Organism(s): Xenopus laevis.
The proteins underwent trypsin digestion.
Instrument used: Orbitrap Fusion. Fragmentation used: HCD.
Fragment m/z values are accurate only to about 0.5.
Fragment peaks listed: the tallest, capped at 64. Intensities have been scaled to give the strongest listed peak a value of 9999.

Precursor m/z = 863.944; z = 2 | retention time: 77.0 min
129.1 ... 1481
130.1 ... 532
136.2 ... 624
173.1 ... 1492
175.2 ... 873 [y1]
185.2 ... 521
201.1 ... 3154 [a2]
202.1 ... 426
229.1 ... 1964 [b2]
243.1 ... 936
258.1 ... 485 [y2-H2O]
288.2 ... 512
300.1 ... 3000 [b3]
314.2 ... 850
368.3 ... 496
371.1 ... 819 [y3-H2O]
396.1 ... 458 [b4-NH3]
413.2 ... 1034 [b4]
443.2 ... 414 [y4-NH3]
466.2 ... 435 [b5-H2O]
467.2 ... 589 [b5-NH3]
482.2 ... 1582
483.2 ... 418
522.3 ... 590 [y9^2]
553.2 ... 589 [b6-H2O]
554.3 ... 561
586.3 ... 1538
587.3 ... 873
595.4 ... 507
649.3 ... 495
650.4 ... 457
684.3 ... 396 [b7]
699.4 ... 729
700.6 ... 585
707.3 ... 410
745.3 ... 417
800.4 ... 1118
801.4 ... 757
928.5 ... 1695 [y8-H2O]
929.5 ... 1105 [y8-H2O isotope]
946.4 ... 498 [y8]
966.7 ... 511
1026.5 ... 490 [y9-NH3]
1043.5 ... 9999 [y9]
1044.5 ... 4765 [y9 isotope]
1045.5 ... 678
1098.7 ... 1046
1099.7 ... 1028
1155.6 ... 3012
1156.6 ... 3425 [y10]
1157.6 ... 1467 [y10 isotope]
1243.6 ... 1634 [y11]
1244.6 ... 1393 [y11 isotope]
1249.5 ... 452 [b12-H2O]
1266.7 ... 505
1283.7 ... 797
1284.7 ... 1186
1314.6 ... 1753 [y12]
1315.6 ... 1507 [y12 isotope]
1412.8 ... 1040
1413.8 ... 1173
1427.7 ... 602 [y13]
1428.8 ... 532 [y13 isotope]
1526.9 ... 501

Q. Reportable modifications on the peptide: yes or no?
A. Nope.

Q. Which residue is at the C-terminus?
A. That is arginine (R).

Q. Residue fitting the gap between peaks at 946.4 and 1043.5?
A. Gap of 97.1 observed, consistent with residue mass 97.1 for proline (P).

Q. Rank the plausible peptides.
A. NNALASLPPEMEALTR
Chance of being right: 0.99

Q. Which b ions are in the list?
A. b2, b3, b4 and b7.

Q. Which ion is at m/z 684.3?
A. The ion b7 gives the peak at m/z 684.3; it corresponds to the first 7 residues (NNALASL), charge 1+.

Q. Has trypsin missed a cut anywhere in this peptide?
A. Missed cleavages: none.